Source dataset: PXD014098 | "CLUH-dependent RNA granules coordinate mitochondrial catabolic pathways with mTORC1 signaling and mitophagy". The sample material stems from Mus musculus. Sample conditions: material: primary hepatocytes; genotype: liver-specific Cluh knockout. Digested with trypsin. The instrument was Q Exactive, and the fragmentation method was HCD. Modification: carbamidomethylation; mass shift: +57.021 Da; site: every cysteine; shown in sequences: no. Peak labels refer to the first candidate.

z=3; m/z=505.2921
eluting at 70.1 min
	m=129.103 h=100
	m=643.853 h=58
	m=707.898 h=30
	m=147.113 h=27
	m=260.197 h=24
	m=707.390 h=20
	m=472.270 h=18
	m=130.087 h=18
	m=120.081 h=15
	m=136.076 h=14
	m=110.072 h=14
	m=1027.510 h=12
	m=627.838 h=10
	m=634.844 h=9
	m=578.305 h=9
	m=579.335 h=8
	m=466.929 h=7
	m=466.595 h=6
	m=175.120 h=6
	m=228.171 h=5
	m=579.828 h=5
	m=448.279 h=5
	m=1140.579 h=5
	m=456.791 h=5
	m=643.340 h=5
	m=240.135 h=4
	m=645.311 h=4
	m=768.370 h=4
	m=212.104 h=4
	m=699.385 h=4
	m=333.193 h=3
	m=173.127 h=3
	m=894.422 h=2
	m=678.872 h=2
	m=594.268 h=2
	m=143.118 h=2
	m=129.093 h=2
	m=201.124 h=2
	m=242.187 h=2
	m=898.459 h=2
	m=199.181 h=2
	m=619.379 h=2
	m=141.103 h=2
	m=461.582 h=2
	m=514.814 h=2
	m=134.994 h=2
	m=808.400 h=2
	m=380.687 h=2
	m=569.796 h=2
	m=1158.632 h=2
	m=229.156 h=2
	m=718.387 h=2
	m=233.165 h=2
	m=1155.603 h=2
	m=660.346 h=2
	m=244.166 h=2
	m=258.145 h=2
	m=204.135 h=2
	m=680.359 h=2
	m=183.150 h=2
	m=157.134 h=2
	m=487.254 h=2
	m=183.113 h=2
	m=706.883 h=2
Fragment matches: 147.11 y1; 260.20 y2; 514.81 y8++; 579.34 y9++; 643.85 y10++; 707.90 y11++; 472.27 y11+++; 228.17 b2; 627.84 b10++; 129.10 y1-H2O; 130.09 y1-NH3; 242.19 y2-H2O; 634.84 y10-H2O++; 699.39 y11-NH3++
What it could be:
1) VKEEQIRELELK (prob. 99%)
Error: +2.2 ppm
Bonds covered: 6 of 11
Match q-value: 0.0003
Species: Mus musculus
Precursor neutral mass: 1512.854 Da
Order not fixed by the main ion series: Q5-E10